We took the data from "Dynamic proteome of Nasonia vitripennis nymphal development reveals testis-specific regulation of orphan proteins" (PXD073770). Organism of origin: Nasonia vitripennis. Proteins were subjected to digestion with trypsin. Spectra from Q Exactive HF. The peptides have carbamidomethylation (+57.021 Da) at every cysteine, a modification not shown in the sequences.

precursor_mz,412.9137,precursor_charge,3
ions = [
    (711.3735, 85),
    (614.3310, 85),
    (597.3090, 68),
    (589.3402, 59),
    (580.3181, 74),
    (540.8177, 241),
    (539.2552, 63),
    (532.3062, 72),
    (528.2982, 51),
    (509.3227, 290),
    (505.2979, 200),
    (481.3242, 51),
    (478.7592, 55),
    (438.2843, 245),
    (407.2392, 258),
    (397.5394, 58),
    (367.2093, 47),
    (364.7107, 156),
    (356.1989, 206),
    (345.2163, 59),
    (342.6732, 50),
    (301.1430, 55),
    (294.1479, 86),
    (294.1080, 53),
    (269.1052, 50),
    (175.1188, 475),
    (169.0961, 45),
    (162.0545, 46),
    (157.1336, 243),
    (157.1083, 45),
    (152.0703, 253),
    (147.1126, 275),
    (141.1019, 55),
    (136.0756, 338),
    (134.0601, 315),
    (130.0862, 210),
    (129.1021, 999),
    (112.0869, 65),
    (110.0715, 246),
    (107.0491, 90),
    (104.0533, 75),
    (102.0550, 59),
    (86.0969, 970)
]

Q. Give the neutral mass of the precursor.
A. It comes to 1235.719 Da, via (m/z − 1.00728) × 3.

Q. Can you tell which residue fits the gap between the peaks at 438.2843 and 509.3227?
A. Here the gap is 71.0384, a match for alanine (A) with its residue mass of 71.0371.

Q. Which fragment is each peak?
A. y1 = 175.12, y6²⁺ = 364.71, y9²⁺ = 505.30, y10²⁺ = 540.82, b4 = 438.28, b5 = 509.32, y1-H2O = 157.11, y5-NH3 = 614.33, y6-NH3²⁺ = 356.20, y10-NH3²⁺ = 532.31, b6-NH3 = 589.34, a5 = 481.32, precursor-NH3³⁺ = 407.24, internal AP-CO = 141.10, internal AP = 169.10, immonium L/I = 86.10, immonium R-NH3 = 112.09

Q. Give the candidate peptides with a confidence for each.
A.
* RAPLAPSNVRR [confident, 99%]

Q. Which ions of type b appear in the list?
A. b4 and b5.

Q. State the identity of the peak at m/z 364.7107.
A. The ion y6²⁺ accounts for m/z 364.7107: the last 6 residues (PSNVRR), charge 2+.

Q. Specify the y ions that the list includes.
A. y1, y6, y9 and y10.

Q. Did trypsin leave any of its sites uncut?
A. The count is 2, after R1 and R10.